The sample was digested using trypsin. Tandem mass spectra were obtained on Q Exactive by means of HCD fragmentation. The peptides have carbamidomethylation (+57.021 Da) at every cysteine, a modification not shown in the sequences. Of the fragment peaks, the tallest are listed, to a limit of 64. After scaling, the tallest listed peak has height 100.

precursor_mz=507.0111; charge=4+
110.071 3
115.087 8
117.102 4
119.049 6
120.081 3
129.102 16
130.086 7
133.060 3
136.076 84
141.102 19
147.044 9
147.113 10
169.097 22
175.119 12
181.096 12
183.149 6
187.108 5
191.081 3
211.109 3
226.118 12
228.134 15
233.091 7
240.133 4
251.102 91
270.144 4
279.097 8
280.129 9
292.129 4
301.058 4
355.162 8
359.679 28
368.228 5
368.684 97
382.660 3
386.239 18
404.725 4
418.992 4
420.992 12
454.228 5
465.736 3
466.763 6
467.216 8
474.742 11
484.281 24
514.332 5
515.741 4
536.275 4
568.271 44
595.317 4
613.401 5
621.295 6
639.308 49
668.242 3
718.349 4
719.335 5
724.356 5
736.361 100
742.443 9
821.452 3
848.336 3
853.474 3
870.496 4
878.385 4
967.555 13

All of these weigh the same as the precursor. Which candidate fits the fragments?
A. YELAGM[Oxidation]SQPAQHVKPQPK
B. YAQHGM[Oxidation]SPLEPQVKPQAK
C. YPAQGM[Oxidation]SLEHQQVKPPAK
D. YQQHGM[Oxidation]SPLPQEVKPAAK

Answer: D

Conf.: secure, 99%
Matched peaks: 110.071 H immonium, 129.102 y1-H2O, 130.086 y1-NH3, 136.076 Y immonium, 147.113 y1, 240.133 internal PAA, 292.129 b2, 355.162 internal PQE, 368.228 y4-H2O, 386.239 y4, 454.228 internal PQEV, 484.281 y9++, 514.332 y5, 613.401 y6, 742.443 y7, 848.336 b7, 853.474 y8-NH3, 870.496 y8, 967.555 y9